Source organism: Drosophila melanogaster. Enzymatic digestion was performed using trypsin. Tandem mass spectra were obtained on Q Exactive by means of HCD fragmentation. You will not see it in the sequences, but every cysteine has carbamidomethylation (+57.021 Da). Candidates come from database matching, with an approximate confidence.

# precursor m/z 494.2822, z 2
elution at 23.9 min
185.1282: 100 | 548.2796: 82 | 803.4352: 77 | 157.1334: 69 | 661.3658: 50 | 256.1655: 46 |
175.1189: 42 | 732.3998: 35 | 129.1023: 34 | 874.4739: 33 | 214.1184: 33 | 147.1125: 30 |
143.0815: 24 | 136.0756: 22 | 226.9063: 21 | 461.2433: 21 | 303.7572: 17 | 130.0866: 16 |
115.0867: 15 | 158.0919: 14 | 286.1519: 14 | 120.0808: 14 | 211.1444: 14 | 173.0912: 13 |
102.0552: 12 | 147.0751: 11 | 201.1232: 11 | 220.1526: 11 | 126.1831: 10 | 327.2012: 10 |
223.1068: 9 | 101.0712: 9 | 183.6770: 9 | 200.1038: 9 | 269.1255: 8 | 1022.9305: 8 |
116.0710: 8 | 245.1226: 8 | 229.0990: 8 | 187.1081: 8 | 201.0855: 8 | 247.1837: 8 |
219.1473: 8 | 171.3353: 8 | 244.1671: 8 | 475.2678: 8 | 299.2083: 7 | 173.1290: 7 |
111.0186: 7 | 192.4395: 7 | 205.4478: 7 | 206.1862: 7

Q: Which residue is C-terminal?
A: The residue is arginine (R).

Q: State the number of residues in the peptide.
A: Peptide length = 10 residues.

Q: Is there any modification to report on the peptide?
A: No, nothing to report.

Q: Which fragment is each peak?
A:
175.12	y1 +R
461.24	y4 +SAQ
548.28	y5 +S
661.37	y6 +L
732.40	y7 +A
803.44	y8 +A
874.47	y9 +A
185.13	b2 +IA
256.17	b3 +A
327.20	b4 +A
158.09	y1-NH3
286.15	y2-NH3
157.13	a2
299.21	a4
115.09	internal-AA-CO
143.08	internal-AA
173.13	internal-LS-CO
200.10	internal-AQ
201.12	internal-LS
214.12	internal-AAA
101.07	imm. Q

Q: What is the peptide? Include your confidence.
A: IAAALSSAQR 0.99